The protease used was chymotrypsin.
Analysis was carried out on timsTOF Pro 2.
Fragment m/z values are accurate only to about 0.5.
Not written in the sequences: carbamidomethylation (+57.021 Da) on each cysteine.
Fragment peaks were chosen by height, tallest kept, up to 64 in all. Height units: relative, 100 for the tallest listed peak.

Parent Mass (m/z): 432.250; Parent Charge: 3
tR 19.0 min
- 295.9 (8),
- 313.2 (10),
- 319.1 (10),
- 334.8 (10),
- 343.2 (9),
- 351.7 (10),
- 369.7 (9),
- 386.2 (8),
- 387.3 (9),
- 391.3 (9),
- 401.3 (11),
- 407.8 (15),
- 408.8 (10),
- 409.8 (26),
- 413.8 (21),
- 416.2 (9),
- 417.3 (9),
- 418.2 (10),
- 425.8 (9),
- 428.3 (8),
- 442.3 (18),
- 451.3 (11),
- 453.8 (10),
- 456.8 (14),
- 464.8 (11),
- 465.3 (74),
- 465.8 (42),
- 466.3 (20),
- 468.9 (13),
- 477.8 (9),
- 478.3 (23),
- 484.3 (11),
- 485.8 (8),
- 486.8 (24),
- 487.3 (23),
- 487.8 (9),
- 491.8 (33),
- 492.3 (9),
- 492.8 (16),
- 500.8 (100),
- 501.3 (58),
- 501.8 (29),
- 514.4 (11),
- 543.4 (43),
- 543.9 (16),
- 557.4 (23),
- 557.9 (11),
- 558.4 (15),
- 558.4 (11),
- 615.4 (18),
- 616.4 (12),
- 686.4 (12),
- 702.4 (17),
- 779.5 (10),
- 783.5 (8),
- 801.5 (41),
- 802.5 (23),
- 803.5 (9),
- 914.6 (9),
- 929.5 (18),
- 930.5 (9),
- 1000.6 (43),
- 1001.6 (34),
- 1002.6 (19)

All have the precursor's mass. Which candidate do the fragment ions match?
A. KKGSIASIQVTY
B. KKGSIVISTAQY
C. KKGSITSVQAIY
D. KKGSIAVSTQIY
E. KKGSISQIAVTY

Final answer: C, KKGSITSVQAIY.

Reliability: 0.99
Marked peaks: 500.8 = b10 2+ | 465.3 = b9 2+ | 1000.6 = b10 | 801.5 = b8 | 1001.6 = b10 iso1 | 491.8 = b10-H2O 2+ | 557.4 = b11 2+ | 802.5 = b8 iso1 | 929.5 = b9 | 615.4 = b6 | 702.4 = b7 | 514.4 = b5 | 401.3 = b4 or b8 2+ | 351.7 = b7 2+ | 930.5 = b9 iso1 | 783.5 = b8-H2O